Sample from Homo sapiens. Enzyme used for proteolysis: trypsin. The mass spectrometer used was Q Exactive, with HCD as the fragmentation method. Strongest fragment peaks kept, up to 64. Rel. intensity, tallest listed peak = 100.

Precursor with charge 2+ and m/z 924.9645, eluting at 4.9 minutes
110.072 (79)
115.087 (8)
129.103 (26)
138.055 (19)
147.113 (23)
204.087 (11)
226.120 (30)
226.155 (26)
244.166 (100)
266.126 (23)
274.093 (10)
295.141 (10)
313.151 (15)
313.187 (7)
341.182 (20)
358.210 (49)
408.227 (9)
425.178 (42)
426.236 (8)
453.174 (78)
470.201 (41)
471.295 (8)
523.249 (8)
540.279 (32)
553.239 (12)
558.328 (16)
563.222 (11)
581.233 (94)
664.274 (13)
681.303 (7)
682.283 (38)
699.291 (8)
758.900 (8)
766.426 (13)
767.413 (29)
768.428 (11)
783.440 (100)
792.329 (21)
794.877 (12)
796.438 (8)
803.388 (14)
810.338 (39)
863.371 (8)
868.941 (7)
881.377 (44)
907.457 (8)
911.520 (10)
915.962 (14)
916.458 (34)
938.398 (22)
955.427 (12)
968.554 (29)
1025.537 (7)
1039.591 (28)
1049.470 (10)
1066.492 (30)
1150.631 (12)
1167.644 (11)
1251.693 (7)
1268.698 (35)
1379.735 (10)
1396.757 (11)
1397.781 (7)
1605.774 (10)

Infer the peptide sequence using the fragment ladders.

For precursor m/z 924.9645 and charge 2+: neutral mass 1847.914 Da.

y fragments, read from the C-terminus, starting with one water and one proton (19.018):
y1 147.113: +128.095 = K
y2 244.166: +97.053 = P
y3 358.210: +114.044 = N
y4 471.295: +113.085 = L/I
y5 558.328: +87.033 = S
y7 783.440: +225.112 = a gap that could be P + Q
y9 968.554: +185.114 = a gap that could be G + K
y10 1039.591: +71.037 = A
y11 1167.644: +128.053 = Q
y12 1268.698: +101.054 = T
y13 1396.757: +128.059 = Q
MH+ minus the last y ion: 452.16 = a gap, not read here

Series: b; read from: N-terminus; start: a proton (1.007):
b 453.174: +452.167 = a gap, not read here
b 581.233: +128.059 = Q
b 682.283: +101.050 = T
b 810.338: +128.055 = Q
b 881.377: +71.039 = A
b 938.398: +57.021 = G
b 1066.492: +128.094 = K
b 1605.774: +539.282 = a gap, not read here
Whole peptide (MH+, less water) minus the last b ion: 225.14 = a gap that could be K + P

Reading, N- to C-terminus: <452.167>QTQAGK<225.112>SLNPK (unresolved stretches are given as masses). L = Leu or Ile.

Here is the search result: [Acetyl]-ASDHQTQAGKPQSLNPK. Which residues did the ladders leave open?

[Acetyl]-ASDH weighs 452.166, for the gap of 452.167.
PQ weighs 225.111, for the gap of 225.112.
Peptide mass: 1847.913 Da (calculated).

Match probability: 99%
Explained peaks:
110.072  Imm-H
129.103  y1-H2O
147.113  y1
226.120  internal PQ
226.155  y2-H2O
244.166  y2
266.126  internal HQ
295.141  internal PQS-H2O
313.151  internal PQS
341.182  y3-NH3
358.210  y3
425.178  a4
426.236  internal PQSL
453.174  b4
471.295  y4
540.279  internal PQSLN
553.239  a5
558.328  y5
563.222  b5-H2O
581.233  b5
664.274  b6-H2O
681.303  b13-NH3^2
682.283  b6
758.900  y14-NH3^2
767.413  y14^2
783.440  y7
792.329  b7-H2O
794.877  b15-NH3^2
803.388  b15^2
810.338  b7
863.371  b8-H2O
881.377  b8
915.962  parent-H2O^2
916.458  parent-NH3^2
938.398  b9
968.554  y9
1039.591  y10
1049.470  b10-NH3
1066.492  b10
1150.631  y11-NH3
1167.644  y11
1268.698  y12
1379.735  y13-NH3
1396.757  y13
1605.774  b15